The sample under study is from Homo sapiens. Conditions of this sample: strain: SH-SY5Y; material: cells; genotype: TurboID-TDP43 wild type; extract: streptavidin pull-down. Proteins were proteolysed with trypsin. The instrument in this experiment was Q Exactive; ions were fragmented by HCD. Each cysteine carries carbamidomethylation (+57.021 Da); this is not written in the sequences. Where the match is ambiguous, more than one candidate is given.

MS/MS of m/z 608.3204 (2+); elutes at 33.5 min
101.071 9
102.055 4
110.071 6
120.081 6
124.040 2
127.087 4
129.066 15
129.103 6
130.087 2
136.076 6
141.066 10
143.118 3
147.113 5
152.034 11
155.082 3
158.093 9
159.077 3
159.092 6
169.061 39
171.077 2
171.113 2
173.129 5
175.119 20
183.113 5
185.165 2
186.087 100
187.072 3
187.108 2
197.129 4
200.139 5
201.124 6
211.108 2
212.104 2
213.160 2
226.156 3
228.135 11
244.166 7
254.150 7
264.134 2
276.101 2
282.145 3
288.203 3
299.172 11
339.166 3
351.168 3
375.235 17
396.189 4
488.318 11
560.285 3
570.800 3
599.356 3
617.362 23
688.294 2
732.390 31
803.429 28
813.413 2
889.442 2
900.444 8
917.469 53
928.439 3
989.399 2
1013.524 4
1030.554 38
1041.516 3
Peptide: GQLNADEISLR (99%)
PTMs: none | Chemical formula: C50H86N16O19 | Monoisotopic mass: 1214.6255 Da | Bond coverage: 9 of 10 | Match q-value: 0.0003 | Source protein: Eukaryotic translation initiation factor 4 gamma 2 (EIF4G2, P78344) | Protein positions: 465-475 | Protein's organism: Homo sapiens | Order not shown by the fragments: G1-Q2
Identified fragments:
101.071 9 Imm-Q
102.055 4 Imm-E
110.071 6 n/a
120.081 6 n/a
124.040 2 n/a
127.087 4 n/a
129.066 15 n/a
129.103 6 n/a
130.087 2 n/a
136.076 6 n/a
141.066 10 n/a
143.118 3 n/a
147.113 5 n/a
152.034 11 n/a
155.082 3 n/a
158.093 9 a2
159.077 3 internal AD-CO
159.092 6 n/a
169.061 39 b2-NH3
171.077 2 n/a
171.113 2 n/a
173.129 5 internal IS-CO
175.119 20 y1
183.113 5 internal IS-H2O
185.165 2 n/a
186.087 100 b2
187.072 3 internal AD
187.108 2 n/a
197.129 4 n/a
200.139 5 internal LN-CO
201.124 6 internal IS
211.108 2 n/a
212.104 2 n/a
213.160 2 n/a
226.156 3 n/a
228.135 11 internal LN
244.166 7 n/a
254.150 7 n/a
264.134 2 n/a
276.101 2 n/a
282.145 3 b3-NH3
288.203 3 y2
299.172 11 b3
339.166 3 n/a
351.168 3 n/a
375.235 17 y3
396.189 4 b4-NH3
488.318 11 y4
560.285 3 n/a
570.800 3 y10-H2O 2+
599.356 3 y5-H2O
617.362 23 y5
688.294 2 n/a
732.390 31 y6
803.429 28 y7
813.413 2 n/a
889.442 2 n/a
900.444 8 y8-NH3
917.469 53 y8
928.439 3 b9
989.399 2 n/a
1013.524 4 y9-NH3
1030.554 38 y9
1041.516 3 b10